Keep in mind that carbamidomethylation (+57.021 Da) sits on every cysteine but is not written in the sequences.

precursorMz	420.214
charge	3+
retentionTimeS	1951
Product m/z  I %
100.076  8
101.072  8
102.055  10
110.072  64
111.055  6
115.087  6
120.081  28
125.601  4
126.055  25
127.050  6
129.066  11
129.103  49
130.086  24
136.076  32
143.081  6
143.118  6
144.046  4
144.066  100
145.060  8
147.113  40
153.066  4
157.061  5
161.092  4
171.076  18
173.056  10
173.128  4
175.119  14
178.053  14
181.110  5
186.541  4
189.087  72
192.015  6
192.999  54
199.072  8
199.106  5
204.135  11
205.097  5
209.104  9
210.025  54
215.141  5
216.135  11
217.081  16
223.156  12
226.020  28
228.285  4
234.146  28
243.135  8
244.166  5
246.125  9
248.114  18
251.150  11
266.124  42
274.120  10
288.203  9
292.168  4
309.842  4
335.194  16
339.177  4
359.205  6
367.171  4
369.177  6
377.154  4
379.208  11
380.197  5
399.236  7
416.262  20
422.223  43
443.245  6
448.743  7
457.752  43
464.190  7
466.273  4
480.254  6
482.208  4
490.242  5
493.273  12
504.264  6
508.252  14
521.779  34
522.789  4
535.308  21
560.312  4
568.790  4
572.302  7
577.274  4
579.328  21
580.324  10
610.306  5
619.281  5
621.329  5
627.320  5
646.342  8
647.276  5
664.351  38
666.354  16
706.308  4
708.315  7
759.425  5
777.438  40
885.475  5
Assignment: DTGAHIEISTSK [very high, 99%]
PTMs: none
Intensity explained: 46%
Bonds covered: 11 of 11
Neutral mass: 1257.620 Da
Residues the ladder does not order: none
Annotated peaks: 147.113 [y1]; 234.146 [y2]; 335.194 [y3]; 422.223 [y4]; 535.308 [y5]; 664.351 [y6]; 777.438 [y7]; 457.752 [y8^2]; 493.273 [y9^2]; 521.779 [y10^2]; 572.302 [y11^2]; 217.081 [b2]; 482.208 [b5]; 129.103 [y1-H2O]; 130.086 [y1-NH3]; 216.135 [y2-H2O]; 646.342 [y6-H2O]; 759.425 [y7-H2O]; 448.743 [y8-H2O^2]; 199.072 [b2-H2O]; 464.190 [b5-H2O]; 577.274 [b6-H2O]; 706.308 [b7-H2O]; 189.087 [a2]; 266.124 [internal-GAH]; 367.171 [internal-TGAH]; 379.208 [internal-GAHI]; 102.055 [Imm-E]; 110.072 [Imm-H]

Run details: Proteins were subjected to digestion with trypsin. Acquired on Q Exactive with HCD.